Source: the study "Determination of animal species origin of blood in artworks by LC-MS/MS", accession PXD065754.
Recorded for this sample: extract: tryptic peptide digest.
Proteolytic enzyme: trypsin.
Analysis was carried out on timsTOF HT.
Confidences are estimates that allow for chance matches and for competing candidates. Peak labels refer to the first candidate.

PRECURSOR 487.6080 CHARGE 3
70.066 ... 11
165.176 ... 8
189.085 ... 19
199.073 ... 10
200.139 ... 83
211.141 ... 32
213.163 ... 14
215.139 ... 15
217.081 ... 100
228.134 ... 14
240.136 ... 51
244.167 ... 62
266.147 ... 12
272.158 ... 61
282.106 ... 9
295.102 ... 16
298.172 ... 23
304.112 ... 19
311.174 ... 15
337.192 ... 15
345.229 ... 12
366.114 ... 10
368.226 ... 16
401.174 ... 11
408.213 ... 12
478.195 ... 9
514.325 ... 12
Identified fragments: 70.07 is immonium P | 189.09 is a2 | 199.07 is b2-H2O | 217.08 is b2 | 240.14 is APA internal | 244.17 is y2 | 266.15 is PAP internal | 304.11 is b3 | 368.23 is PAAK internal | 401.17 is b4 | 514.33 is y5
ID: TDSPIPAPAPAAKPK
Confidence in the match: probable, 90%
Modified residues: none | Theoretical neutral mass: 1459.8035 Da | Mass error: -0.9 ppm | Explained intensity: 48% | Backbone bonds with an ion: 5 of 14 | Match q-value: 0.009 | Protein: Histone H5 (H1-0, A0A8B9ENS0) | Position in protein: 2-16 | Organism: Anser cygnoides | Stretches of unproven order: T1-D2, I5-P10, A11-K13, P14-K15